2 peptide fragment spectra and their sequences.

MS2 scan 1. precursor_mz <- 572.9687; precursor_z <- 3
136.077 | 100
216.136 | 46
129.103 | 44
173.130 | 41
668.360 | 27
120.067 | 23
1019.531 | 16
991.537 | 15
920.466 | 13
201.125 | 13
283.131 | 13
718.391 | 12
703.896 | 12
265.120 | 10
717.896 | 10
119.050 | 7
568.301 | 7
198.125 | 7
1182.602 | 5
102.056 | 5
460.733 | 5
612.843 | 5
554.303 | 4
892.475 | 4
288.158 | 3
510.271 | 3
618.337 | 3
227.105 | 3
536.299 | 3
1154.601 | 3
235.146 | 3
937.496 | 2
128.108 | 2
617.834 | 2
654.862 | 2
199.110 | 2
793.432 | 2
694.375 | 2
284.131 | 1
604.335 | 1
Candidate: SISKPEGTPRGPQVYT
Estimated probability: 90%
Marked peaks: 102.056 = y(1)-H2O, 120.067 = y(1), 136.077 = imm(Y), 173.130 = a(2), 198.125 = internal-SK-H2O, 199.110 = internal-TP, 201.125 = b(2), 216.136 = internal-SK, 227.105 = internal-PE, 265.120 = y(2)-H2O, 283.131 = y(2), 288.158 = b(3), 536.299 = internal-PRGPQ, 604.335 = b(12)++, 668.360 = b(13)++, 717.896 = b(14)++, 718.391 = b(14)++ isotope

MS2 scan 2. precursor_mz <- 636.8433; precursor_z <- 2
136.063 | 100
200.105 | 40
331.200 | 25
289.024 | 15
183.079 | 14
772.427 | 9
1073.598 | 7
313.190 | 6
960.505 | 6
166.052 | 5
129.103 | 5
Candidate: AQLSTGGIVDPSK
Estimated probability: 90%
Marked peaks: 129.103 = y(1)-H2O, 183.079 = b(2)-NH3, 200.105 = b(2), 313.190 = b(3), 331.200 = y(3), 772.427 = y(8), 960.505 = y(10), 1073.598 = y(11)

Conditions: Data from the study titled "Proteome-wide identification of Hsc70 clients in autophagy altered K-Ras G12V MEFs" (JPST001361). The sample comes from Mus musculus. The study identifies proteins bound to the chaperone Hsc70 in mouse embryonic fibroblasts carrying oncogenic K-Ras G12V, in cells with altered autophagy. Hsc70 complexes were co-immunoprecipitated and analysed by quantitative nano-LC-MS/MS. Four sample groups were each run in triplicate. Enzyme: trypsin. Analysis was carried out on Q Exactive.